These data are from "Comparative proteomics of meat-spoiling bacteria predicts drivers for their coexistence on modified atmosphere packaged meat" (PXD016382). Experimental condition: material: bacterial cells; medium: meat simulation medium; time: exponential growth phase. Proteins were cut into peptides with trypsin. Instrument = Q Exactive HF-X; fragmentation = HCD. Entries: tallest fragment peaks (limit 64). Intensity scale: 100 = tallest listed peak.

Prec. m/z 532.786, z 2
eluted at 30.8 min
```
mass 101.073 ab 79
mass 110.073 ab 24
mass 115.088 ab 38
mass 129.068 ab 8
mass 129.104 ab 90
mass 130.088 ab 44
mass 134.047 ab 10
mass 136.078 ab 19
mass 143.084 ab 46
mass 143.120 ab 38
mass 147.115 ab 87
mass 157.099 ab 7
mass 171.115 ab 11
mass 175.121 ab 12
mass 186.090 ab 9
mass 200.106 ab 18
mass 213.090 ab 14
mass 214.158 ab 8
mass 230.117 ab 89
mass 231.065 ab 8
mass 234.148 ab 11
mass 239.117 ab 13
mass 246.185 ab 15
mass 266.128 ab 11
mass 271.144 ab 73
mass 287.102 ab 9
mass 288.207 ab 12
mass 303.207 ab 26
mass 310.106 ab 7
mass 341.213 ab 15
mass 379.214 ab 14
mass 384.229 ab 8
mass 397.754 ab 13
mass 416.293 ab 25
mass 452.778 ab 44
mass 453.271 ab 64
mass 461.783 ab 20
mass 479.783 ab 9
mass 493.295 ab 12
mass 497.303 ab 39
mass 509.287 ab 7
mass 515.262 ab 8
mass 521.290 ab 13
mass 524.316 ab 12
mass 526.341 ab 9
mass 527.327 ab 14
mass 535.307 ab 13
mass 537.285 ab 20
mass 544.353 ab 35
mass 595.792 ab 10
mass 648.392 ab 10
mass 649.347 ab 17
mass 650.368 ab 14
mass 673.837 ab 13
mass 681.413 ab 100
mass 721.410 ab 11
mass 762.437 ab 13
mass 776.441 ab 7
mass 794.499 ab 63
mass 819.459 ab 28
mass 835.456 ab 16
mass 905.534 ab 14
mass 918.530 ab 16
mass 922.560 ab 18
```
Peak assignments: y2 +PN = 230.117, b2 +TH = 239.117, b5 +QGI = 537.285, b6 +I = 650.368, b7 +A = 721.410, b8 +N = 835.456, y2-NH3 = 213.090, a5 = 509.287, Imm-Q = 101.073, Imm-H = 110.073
Possible sequences:
1) THQGIIANPN - leaning